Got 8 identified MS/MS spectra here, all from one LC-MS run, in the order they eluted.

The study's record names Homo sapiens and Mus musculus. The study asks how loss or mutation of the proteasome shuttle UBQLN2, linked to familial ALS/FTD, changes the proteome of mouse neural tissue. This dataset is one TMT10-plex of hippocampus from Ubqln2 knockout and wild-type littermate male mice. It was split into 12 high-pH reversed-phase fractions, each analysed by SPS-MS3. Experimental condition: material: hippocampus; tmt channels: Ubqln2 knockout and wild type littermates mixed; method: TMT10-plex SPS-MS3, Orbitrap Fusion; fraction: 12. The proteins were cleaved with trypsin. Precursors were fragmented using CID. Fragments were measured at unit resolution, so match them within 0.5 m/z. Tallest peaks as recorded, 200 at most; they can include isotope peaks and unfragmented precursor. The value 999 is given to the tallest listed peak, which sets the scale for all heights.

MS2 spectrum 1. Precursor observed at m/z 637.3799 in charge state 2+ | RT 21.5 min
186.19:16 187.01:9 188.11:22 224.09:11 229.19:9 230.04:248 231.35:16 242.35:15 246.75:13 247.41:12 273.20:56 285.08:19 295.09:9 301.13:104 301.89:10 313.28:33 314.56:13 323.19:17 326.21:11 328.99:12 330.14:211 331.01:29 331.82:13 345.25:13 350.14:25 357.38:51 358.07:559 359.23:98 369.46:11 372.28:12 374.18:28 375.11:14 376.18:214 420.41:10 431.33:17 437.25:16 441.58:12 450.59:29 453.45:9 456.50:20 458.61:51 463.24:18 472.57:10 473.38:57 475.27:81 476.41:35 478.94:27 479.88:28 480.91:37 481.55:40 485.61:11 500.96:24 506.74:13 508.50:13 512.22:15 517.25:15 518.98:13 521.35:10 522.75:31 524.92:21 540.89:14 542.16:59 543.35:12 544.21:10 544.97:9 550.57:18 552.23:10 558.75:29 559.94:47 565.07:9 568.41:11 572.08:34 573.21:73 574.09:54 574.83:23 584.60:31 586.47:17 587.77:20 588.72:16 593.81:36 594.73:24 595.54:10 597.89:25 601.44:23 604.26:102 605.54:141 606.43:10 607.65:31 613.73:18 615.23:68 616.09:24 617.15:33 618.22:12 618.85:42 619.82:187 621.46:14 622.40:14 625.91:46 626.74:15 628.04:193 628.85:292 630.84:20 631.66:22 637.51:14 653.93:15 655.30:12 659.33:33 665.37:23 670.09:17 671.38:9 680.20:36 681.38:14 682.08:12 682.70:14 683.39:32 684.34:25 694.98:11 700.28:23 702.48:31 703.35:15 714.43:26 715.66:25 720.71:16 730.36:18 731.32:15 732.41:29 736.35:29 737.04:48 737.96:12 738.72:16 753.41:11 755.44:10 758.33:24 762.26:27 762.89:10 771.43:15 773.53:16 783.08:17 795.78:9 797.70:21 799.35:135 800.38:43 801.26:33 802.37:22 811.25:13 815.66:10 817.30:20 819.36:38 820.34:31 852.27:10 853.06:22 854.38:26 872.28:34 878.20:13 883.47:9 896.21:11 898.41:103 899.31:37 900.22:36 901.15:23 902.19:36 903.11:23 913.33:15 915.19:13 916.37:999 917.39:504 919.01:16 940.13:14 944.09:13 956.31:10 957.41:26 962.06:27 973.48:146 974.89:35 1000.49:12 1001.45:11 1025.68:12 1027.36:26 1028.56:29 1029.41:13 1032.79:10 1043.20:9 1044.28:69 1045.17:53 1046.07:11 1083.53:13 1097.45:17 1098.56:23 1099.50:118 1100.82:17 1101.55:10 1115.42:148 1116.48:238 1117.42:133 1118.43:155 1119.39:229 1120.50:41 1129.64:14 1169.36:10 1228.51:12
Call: (tmt)-QPSQEVK(tmt), fairly confident, 95%
Elemental formula: C50[13C]8H98N12[15N]2O17
Bond coverage: 6 of 6
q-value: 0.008
Peak identities: 376.18 [y1], 475.27 [y2], 604.26 [y3], 732.41 [y4], 819.36 [y5], 916.37 [y6], 358.07 [b1], 542.16 [b3], 799.35 [b5], 898.41 [b6], 714.43 [y4-H2O], 330.14 [a1], 359.23 [b1 M+1], 476.41 [y2 M+1], 543.35 [b3 M+1], 800.38 [b5 M+1], 899.31 [b6 M+1], 917.39 [y6 M+1]

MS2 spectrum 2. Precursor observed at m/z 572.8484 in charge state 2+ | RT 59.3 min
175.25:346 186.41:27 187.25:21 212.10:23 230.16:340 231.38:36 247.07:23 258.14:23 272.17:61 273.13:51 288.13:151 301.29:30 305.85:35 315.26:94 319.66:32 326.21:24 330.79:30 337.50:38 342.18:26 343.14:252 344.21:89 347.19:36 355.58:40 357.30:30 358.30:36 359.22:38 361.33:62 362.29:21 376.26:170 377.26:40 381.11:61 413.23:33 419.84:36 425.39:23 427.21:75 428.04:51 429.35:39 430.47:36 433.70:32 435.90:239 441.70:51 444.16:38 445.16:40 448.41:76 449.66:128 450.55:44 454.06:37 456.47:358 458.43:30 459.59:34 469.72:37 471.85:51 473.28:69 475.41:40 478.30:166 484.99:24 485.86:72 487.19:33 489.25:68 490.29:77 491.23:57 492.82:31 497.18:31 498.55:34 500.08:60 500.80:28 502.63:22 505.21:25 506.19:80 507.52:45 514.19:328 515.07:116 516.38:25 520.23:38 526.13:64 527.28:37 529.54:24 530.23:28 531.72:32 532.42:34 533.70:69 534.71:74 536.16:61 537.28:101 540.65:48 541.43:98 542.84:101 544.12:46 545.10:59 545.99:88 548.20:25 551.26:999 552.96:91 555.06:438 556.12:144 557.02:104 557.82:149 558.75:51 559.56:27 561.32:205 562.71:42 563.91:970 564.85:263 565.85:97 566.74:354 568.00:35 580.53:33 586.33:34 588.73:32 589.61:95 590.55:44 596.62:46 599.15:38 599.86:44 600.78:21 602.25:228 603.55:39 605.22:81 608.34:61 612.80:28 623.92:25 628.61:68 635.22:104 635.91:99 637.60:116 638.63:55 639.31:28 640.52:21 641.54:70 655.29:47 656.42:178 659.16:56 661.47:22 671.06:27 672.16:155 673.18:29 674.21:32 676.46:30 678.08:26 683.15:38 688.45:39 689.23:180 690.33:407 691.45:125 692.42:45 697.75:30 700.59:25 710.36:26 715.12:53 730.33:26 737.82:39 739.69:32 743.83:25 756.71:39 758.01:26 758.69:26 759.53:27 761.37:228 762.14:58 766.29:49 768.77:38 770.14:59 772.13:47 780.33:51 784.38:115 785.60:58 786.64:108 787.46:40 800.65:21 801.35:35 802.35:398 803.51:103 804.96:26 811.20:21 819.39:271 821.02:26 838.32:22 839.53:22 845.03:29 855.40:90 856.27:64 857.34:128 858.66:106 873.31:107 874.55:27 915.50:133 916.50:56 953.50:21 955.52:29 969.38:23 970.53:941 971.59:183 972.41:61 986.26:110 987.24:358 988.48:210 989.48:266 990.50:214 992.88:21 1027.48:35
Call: (tmt)-LLVTQADR, confident, 98%
Elemental formula: C47[13C]4H90N13[15N]O15
Bond coverage: 6 of 7
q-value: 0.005
Peak identities: 175.25 [y1], 689.23 [y6], 802.35 [y7], 343.14 [b1], 456.47 [b2], 555.06 [b3], 656.42 [b4], 855.40 [b6], 970.53 [b7], 537.28 [b3-H2O], 315.26 [a1], 784.38 [b5 or y7-H2O], 563.91 [p-H2O^2+], 556.12 [b3 M+1], 803.51 [y7 M+1], 856.27 [b6 M+1], 971.59 [b7 M+1]

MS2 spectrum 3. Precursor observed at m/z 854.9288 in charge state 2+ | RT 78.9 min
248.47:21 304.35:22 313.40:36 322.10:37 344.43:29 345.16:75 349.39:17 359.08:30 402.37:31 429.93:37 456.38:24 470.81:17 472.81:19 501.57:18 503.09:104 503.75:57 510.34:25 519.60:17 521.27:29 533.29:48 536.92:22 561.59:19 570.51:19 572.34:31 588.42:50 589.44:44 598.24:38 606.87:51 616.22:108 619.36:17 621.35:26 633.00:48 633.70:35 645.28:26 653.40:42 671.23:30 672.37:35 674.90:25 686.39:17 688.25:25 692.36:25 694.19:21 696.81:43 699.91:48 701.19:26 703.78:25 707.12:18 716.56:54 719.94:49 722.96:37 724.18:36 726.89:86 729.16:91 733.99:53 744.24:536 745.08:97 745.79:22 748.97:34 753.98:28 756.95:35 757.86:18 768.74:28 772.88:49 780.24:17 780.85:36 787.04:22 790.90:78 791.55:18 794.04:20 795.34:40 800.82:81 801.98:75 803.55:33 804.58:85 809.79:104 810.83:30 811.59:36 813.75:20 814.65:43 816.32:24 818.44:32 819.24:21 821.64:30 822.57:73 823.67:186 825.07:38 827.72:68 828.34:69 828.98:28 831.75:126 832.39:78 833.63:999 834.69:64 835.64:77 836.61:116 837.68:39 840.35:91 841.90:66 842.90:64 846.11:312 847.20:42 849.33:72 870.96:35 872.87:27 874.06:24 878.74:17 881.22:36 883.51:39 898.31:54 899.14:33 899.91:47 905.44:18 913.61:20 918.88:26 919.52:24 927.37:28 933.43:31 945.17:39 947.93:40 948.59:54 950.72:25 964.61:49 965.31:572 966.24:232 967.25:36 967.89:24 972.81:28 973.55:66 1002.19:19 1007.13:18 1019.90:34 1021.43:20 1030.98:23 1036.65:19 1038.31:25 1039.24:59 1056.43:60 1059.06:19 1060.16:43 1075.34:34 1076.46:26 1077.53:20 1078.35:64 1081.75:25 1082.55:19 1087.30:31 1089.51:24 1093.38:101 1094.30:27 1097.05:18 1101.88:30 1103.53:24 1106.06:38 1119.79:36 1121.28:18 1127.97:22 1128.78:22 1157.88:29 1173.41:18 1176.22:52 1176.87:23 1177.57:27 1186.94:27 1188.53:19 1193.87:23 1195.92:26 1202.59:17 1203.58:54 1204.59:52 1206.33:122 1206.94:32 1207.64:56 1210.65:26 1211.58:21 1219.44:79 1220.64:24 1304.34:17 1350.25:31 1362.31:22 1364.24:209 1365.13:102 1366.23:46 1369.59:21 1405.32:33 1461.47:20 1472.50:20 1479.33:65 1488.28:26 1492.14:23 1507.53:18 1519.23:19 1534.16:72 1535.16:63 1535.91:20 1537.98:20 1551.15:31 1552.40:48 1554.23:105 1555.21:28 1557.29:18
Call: (tmt)-DGTLQPGSAYWER, confident, 99%
Elemental formula: C73[13C]4H114N19[15N]O24
Bond coverage: 6 of 12
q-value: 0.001
Peak identities: 965.31 [y8], 1093.38 [y9], 1206.33 [y10], 503.09 [b3], 616.22 [b4], 744.24 [b5], 898.31 [b7], 1056.43 [b9], 1219.44 [b10], 1075.34 [y9-H2O], 598.24 [b4-H2O], 846.11 [p-H2O^2+], 745.08 [b5 M+1], 899.14 [b7 M+1], 966.24 [y8 M+1], 1076.46 [y9-H2O M+1], 1094.30 [y9 M+1], 1220.64 [b10 M+1]

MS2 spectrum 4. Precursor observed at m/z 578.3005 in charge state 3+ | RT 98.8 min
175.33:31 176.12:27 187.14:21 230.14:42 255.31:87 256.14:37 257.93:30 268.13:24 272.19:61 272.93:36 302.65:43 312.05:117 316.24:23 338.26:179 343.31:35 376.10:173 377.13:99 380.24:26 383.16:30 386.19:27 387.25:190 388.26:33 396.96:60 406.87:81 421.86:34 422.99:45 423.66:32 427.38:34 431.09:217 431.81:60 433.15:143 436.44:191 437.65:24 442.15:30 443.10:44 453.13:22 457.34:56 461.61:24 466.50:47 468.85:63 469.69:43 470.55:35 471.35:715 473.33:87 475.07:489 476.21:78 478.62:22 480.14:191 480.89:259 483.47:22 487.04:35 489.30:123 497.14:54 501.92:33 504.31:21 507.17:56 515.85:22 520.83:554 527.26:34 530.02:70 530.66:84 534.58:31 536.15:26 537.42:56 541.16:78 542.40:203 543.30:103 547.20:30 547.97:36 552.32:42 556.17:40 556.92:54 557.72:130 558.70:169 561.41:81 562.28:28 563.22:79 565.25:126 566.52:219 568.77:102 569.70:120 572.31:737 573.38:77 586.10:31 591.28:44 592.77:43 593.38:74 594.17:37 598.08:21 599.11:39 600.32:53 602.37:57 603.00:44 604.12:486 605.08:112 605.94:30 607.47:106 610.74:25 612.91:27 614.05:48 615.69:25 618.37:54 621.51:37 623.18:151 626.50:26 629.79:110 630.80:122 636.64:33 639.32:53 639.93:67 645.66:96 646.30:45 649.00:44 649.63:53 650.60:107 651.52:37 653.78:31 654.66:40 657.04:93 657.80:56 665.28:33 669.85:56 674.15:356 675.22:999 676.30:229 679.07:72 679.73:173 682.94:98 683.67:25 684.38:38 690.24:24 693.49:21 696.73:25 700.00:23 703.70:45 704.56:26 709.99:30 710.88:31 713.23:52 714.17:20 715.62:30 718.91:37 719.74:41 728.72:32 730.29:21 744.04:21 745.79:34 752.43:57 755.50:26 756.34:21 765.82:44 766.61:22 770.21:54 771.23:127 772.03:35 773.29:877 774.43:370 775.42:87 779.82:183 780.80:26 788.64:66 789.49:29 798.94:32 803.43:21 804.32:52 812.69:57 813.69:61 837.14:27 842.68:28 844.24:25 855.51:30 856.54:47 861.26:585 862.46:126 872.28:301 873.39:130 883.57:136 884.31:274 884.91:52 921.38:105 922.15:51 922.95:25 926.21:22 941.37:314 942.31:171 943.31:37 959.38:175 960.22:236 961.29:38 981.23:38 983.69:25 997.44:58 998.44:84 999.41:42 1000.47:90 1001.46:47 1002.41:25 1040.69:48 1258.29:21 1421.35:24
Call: (tmt)-EWEVVSVAEYHR, confident, 99%
Elemental formula: C76[13C]4H118N19[15N]O23
Bond coverage: 9 of 11
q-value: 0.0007
Peak identities: 312.05 [y2], 475.07 [y3], 604.12 [y4], 675.22 [y5], 338.26 [y5^2+], 861.26 [y7], 431.09 [y7^2+], 960.22 [y8], 480.89 [y8^2+], 530.66 [y9^2+], 674.15 [b3], 773.29 [b4], 872.28 [b5], 959.38 [b6], 480.14 [b6^2+], 565.25 [b8^2+], 629.79 [b9^2+], 779.82 [b11^2+], 941.37 [b6-H2O], 471.35 [b6-H2O^2+], 520.83 [b7-H2O^2+], 572.31 [p-H2O^3+], 476.21 [y3 M+1], 605.08 [y4 M+1], 676.30 [y5 M+1], 774.43 [b4 M+1], 862.46 [y7 M+1], 873.39 [b5 M+1], 942.31 [b6-H2O M+1], 961.29 [y8 M+1]

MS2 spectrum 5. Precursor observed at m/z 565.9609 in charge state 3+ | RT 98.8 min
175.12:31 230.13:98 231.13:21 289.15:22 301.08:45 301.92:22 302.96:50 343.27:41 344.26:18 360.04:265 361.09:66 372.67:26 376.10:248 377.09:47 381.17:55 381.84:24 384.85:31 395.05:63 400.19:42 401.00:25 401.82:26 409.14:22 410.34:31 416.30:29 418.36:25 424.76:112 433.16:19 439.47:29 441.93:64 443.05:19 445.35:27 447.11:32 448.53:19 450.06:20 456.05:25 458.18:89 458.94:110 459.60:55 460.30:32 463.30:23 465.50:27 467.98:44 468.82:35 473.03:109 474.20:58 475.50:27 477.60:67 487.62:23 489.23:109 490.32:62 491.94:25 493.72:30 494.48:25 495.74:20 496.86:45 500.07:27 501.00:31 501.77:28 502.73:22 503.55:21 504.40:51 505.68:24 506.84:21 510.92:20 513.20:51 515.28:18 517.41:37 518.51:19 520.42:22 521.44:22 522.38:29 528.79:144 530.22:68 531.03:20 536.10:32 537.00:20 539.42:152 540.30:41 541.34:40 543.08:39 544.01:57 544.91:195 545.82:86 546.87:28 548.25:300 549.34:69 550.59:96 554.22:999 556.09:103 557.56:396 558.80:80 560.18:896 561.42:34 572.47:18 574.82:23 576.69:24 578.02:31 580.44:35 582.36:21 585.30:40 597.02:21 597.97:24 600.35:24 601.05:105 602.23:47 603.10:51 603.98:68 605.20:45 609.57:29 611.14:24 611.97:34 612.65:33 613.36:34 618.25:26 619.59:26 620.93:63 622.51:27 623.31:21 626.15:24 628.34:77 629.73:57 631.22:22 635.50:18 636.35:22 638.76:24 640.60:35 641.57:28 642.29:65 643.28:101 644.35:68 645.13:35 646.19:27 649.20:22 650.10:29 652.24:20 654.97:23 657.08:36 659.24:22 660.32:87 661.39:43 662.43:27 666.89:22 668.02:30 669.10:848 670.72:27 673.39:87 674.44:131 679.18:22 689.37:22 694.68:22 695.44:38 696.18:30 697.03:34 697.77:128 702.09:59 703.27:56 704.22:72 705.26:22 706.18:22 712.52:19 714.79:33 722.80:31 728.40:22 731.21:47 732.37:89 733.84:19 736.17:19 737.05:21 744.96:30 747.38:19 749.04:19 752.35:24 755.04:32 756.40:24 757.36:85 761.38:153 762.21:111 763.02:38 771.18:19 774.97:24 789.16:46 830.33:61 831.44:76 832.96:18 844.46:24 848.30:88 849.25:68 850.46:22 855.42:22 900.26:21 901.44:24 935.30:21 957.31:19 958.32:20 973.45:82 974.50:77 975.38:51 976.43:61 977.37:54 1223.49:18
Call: (tmt)-IVDFGSSC(cam)QLGQR, confident, 99%
Elemental formula: C69[13C]4H119N20[15N]O23S
Bond coverage: 6 of 12
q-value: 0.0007
Peak identities: 175.12 [y1], 360.04 [y3], 473.03 [y4], 601.05 [y5], 557.56 [b3], 548.25 [b8^2+], 1223.49 [b9], 669.10 [b10^2+], 697.77 [b11^2+], 424.76 [y7^2+ or b6^2+], 539.42 [b8-H2O^2+ or b3-H2O], 848.30 [y7 or b6], 560.18 [p-H2O^3+], 361.09 [y3 M+1], 602.23 [y5 M+1]

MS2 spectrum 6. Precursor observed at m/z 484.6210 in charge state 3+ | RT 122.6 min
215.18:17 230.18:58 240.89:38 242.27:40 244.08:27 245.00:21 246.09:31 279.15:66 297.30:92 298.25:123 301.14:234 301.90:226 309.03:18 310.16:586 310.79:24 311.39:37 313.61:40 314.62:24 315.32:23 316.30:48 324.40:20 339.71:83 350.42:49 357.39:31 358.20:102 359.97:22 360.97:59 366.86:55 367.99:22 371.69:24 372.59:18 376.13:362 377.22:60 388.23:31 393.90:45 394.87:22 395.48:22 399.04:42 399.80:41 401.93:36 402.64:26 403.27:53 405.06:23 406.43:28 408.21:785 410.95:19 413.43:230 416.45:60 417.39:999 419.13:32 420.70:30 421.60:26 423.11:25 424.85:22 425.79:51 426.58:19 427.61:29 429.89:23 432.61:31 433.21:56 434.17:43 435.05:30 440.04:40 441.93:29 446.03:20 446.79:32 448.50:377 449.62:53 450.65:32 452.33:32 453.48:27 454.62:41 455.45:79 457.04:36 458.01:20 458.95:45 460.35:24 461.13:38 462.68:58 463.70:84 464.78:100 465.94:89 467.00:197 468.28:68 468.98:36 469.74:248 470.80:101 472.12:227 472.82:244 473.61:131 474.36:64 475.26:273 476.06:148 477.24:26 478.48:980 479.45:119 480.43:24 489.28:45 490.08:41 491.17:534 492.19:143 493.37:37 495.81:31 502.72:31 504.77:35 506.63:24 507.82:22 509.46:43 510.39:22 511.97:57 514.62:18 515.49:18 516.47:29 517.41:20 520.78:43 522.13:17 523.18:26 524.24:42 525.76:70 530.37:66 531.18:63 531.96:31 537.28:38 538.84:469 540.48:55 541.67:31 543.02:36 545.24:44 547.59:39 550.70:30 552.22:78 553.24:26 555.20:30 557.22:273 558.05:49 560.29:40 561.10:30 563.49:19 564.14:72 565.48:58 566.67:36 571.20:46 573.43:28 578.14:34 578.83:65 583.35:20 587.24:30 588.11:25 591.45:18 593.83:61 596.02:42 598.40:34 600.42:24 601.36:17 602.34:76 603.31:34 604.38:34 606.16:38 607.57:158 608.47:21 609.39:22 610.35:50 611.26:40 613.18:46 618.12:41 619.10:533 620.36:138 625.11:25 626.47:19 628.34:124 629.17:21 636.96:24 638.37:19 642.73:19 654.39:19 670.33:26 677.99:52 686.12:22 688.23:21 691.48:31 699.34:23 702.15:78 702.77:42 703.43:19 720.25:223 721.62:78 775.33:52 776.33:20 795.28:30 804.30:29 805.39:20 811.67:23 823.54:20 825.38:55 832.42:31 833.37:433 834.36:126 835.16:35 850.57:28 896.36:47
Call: (tmt)-IFETLQDK(tmt), fairly confident, 90%
Elemental formula: C61[13C]8H112N12[15N]2O19
Bond coverage: 3 of 7
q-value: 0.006
Peak identities: 376.13 [y1], 491.17 [y2], 720.25 [b4], 538.84 [b7^2+], 310.16 [y3^2+ or b3^2+], 408.21 [b5-H2O^2+ or y5-H2O^2+], 417.39 [y5^2+ or b5^2+], 472.12 [b6-H2O^2+ or b2-H2O], 619.10 [y3 or b3], 833.37 [y5 or b5], 478.48 [p-H2O^3+], 377.22 [y1 M+1], 492.19 [y2 M+1]

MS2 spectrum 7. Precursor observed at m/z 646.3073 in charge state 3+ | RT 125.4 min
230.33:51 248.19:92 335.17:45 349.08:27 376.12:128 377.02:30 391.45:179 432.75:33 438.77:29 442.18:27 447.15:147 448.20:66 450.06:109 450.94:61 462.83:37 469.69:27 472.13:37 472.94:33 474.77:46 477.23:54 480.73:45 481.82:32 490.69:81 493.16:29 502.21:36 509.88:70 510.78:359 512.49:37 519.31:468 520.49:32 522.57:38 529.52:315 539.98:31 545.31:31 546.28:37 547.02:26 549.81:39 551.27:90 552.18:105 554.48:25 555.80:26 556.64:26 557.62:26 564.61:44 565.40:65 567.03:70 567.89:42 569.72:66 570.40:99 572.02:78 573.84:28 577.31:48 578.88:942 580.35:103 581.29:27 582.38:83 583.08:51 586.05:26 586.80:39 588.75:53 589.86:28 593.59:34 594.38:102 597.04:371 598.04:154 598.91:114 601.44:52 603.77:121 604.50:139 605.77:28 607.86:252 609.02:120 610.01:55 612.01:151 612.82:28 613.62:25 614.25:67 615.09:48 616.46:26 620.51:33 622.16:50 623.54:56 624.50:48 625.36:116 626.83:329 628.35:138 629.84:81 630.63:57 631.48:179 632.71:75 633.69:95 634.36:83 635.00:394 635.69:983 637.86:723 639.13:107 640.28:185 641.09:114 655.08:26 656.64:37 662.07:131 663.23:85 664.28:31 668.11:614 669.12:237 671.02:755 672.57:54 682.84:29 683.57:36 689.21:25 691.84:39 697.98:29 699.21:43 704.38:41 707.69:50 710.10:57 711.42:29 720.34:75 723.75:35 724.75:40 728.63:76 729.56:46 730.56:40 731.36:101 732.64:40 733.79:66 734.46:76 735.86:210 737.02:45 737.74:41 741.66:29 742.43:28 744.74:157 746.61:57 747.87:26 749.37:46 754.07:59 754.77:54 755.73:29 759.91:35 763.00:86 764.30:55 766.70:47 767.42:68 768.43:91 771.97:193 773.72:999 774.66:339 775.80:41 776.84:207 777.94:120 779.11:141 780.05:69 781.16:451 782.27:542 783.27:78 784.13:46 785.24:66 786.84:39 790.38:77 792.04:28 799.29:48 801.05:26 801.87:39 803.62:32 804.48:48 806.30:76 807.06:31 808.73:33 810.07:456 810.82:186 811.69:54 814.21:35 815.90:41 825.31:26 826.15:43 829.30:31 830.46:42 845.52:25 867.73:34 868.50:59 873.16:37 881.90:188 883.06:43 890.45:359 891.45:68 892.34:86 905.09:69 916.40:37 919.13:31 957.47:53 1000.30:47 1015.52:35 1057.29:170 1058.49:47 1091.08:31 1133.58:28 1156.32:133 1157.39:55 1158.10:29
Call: (tmt)-WEPDENGVIAFDC(cam)R, fairly confident, 90%
Elemental formula: C82[13C]4H126N21[15N]O27S
Bond coverage: 7 of 13
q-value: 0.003
Peak identities: 450.06 [y3], 597.04 [y4], 668.11 [y5], 781.16 [y6], 1000.30 [b6], 1057.29 [b7], 529.52 [b7^2+], 1156.32 [b8], 578.88 [b8^2+], 635.69 [b9^2+], 671.02 [b10^2+], 744.74 [b11^2+], 881.90 [b13^2+], 640.28 [p-H2O^3+], 598.04 [y4 M+1], 669.12 [y5 M+1], 1058.49 [b7 M+1], 1157.39 [b8 M+1]

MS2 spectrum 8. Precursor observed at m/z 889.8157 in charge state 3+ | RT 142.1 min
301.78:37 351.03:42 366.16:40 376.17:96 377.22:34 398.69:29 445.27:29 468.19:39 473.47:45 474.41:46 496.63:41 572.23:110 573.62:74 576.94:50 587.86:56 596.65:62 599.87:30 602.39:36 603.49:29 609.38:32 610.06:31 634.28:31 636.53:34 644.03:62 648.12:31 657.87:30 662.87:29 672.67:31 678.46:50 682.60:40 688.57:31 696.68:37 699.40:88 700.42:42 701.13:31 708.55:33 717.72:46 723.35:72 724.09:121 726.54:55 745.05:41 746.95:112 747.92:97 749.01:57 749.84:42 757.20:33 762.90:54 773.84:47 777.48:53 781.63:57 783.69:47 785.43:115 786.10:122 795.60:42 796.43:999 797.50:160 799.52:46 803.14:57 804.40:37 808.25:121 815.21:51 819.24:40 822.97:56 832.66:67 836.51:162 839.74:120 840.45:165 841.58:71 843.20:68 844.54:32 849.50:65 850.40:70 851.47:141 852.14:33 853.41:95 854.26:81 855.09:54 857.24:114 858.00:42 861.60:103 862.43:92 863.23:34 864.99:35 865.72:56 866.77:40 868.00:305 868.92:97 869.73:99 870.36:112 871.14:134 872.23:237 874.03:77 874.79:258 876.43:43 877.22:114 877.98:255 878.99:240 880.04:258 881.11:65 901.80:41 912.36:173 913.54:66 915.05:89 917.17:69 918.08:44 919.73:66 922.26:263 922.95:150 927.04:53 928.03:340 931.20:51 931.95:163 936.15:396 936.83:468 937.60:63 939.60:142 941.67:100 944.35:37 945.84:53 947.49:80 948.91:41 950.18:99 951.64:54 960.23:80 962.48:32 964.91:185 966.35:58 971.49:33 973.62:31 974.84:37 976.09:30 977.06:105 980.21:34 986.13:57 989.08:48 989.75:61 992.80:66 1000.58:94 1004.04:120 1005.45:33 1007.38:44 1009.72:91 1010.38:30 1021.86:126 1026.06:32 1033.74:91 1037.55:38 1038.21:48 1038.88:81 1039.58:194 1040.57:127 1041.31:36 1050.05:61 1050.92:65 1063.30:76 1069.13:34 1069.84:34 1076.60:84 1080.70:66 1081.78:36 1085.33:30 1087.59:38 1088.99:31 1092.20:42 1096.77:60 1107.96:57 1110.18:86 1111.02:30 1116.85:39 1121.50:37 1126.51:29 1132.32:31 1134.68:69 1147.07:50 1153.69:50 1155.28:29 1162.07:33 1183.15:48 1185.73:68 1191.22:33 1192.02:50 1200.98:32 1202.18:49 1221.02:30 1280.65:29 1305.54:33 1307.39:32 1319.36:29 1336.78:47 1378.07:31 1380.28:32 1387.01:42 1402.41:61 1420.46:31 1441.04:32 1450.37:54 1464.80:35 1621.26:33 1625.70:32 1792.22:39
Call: (tmt)-FIQENVFSAANHNGLPPPEK(tmt), confident, 99%
Elemental formula: C116[13C]8H189N29[15N]2O34
Bond coverage: 8 of 19
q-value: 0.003
Peak identities: 376.17 [y1], 602.39 [y3], 699.40 [y4], 796.43 [y5], 861.60 [b5], 1336.78 [b10], 851.47 [b13^2+], 880.04 [b14^2+], 936.83 [b15^2+], 1033.74 [b17^2+], 785.43 [b12-H2O^2+], 871.14 [b14-H2O^2+], 700.42 [y4 M+1], 797.50 [y5 M+1]